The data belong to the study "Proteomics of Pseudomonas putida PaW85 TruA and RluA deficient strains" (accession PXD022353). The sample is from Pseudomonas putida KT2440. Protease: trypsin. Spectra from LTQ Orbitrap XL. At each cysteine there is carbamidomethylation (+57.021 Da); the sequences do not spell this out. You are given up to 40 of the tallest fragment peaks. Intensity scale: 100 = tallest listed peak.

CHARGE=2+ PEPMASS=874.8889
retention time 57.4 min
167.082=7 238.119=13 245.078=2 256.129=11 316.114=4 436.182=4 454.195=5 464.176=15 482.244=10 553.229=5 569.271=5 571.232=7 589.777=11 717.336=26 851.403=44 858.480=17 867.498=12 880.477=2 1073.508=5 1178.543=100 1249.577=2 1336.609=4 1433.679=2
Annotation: 482.244 (y5); 569.271 (y6); 851.403 (y9); 1178.543 (y12); 589.777 (y12++); 1249.577 (y13); 1336.609 (y14); 1433.679 (y15); 717.336 (y15++); 245.078 (b2); 316.114 (b3); 571.232 (b6); 553.229 (b6-H2O); 238.119 (internal APS-H2O); 256.129 (internal APS)
Suggested sequence: EDAPSAPTEPNASPAHAS [90%]
Chemical formula: C72H109N21O30
Monoisotopic mass: 1747.7649 Da
Precursor mass error: -1.0 ppm
Bond coverage: 8 of 17
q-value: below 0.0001
Neutral mass: 1747.763 Da
Order not shown by the fragments: E1-D2, P7-E9, P10-A12, P14-S18